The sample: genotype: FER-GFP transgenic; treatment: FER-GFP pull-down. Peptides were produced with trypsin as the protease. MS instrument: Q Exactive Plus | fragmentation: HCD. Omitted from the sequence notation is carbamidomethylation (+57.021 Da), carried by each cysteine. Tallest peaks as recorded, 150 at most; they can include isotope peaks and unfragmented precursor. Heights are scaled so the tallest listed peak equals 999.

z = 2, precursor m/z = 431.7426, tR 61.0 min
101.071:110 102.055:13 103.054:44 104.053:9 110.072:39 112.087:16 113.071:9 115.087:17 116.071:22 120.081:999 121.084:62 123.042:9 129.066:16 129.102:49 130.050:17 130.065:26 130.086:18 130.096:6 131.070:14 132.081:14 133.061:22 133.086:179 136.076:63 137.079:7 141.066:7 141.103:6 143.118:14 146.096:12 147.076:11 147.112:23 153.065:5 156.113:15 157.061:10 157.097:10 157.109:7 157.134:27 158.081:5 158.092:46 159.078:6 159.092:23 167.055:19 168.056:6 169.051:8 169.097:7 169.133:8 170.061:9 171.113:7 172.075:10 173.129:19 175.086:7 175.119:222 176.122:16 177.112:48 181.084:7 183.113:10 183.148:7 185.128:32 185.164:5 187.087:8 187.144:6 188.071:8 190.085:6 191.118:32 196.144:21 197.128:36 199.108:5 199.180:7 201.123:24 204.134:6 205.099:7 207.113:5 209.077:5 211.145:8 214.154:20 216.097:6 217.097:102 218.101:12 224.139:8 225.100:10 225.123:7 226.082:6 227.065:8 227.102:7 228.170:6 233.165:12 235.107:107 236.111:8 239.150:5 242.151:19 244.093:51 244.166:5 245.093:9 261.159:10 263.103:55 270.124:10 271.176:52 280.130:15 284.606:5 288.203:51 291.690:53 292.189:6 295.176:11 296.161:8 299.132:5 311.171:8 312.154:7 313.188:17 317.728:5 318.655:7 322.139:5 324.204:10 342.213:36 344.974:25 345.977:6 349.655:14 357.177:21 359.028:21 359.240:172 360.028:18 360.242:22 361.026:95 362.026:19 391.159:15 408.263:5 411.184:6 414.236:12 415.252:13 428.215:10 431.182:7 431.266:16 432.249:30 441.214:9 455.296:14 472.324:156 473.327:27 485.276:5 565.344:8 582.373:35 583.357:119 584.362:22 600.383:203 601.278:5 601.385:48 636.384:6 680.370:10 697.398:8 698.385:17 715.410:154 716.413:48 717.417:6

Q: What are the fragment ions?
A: y1 +R 175.119, y2 +L 288.203, y3 +A 359.240, y4 +L 472.324, y5 +Q 600.383, y6 +D 715.410, b2 +FD 263.103, b3 +Q 391.159, y1-H2O 157.109, y1-NH3 158.092, y2-NH3 271.176, y3-NH3 342.213, y4-NH3 455.296, y5-NH3 583.357, y6-H2O 697.398, y6-NH3 698.385, b2-H2O 245.093, a2 235.107, int(LA-CO) 157.134, int(LA) 185.128, int(QL-CO) 214.154, int(DQ-CO) 216.097, int(QL) 242.151, int(DQ) 244.093, int(QLA) 313.188, int(DQL) 357.177, int(DQLA) 428.215, imm Q 101.071, imm R-NH3 112.087, imm F 120.081, imm F M+1 121.084, y1 M+1 176.122, a2 M+1 236.111, y3 M+1 360.242, y4 M+1 473.327, y5-NH3 M+1 584.362, y5 M+1 601.385, y6 M+1 716.413, y6 M+2 717.417

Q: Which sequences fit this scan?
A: FDQLALR [confident, 99%]

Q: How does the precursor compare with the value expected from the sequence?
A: Error in ppm: -0.2 (calculated m/z 431.7427).

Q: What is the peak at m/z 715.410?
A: m/z 715.410 is identified as y6, representing the last 6 residues (DQLALR), charge 1+.